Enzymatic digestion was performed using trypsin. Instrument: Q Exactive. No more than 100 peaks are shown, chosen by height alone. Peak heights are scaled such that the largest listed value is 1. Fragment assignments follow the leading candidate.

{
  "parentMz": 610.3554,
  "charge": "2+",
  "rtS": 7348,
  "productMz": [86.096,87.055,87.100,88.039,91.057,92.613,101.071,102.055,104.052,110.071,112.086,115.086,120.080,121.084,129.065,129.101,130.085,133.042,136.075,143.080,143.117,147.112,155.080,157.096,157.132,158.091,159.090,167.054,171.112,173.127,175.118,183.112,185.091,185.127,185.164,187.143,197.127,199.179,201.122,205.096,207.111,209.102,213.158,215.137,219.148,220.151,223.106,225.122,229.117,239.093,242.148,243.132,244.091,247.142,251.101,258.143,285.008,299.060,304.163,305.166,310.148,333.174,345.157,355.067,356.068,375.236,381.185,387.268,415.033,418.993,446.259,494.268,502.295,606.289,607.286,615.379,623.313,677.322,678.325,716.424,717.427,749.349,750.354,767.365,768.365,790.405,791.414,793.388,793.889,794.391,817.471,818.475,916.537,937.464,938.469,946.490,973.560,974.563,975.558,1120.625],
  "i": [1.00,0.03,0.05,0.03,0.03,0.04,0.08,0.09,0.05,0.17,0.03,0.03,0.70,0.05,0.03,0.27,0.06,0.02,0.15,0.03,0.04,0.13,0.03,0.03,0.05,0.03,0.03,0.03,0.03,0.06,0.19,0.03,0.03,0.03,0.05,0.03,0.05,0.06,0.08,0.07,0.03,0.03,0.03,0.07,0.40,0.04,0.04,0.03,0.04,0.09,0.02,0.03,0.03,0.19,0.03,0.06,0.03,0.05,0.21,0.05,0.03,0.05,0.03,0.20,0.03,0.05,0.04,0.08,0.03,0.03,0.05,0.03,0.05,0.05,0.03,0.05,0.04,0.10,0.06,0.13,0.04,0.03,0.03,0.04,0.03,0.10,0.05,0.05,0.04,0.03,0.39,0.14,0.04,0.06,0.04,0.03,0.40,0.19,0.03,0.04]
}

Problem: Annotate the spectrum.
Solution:
ion	m/z
y1 +R	175.118
y3 +IV	387.268
y4 +D	502.295
y5 +L	615.379
y6 +T	716.424
y7 +T	817.471
y8 +V	916.537
y9 +G	973.560
y10 +F	1120.625
b2 +VF	247.142
b3 +G	304.163
y1-NH3	158.091
a2	219.148
internal-GV-CO	129.101
internal-GV	157.096
internal-VT-CO	173.127
internal-VT-H2O	183.112
internal-IV-CO	185.164
internal-TL-CO	187.143
internal-TL-H2O	197.127
internal-VT	201.122
internal-FG	205.096
internal-IV	213.158
internal-TL	215.137
internal-LD	229.117
internal-GVT	258.143
imm. L/I	86.096
imm. D	88.039
imm. R-NH3	112.086
imm. F	120.080
imm. L/I isotope	87.100
imm. F isotope	121.084
a2 isotope	220.151
b3 isotope	305.166
y6 isotope	717.427
y7 isotope	818.475
y9 isotope	974.563
y9 2nd isotope	975.558

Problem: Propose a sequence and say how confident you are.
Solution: {"VFGVTTLDIVR": 0.99}
Likely co-fragmented peptide: TAHALESGLGVIAC(+57.02)IGEK (3+, m/z 609.32): y1 147.112, b3 310.148, y3 333.174, b4 381.185, y4 446.259, b5 494.268, y5 606.289, b6 623.313, y6 677.322, b8 767.365, y7 790.405, b10 937.464, y9 946.490